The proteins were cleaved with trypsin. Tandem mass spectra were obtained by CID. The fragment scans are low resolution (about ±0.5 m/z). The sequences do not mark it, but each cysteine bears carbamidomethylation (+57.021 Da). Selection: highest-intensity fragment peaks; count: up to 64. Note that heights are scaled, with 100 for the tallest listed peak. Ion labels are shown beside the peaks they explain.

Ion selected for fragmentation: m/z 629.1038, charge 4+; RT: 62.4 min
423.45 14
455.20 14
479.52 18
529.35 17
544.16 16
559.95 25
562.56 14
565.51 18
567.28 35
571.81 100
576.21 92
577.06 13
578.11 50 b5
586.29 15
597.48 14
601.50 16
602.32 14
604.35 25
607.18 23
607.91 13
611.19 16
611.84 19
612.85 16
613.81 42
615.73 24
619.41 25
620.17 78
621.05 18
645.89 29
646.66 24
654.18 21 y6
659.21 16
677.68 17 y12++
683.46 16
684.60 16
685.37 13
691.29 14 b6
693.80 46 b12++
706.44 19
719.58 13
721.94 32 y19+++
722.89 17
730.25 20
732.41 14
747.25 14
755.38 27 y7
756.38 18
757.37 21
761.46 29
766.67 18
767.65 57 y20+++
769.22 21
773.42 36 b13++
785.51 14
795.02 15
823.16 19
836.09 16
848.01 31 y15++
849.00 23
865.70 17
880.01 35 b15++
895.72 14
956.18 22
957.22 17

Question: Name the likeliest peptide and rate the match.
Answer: VLHLDLKPENILCVNTTGHLVK
Assignment confidence: very high, 99%
Not ruled out: none

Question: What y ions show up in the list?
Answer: y6, y7, y12, y15, y19 and y20.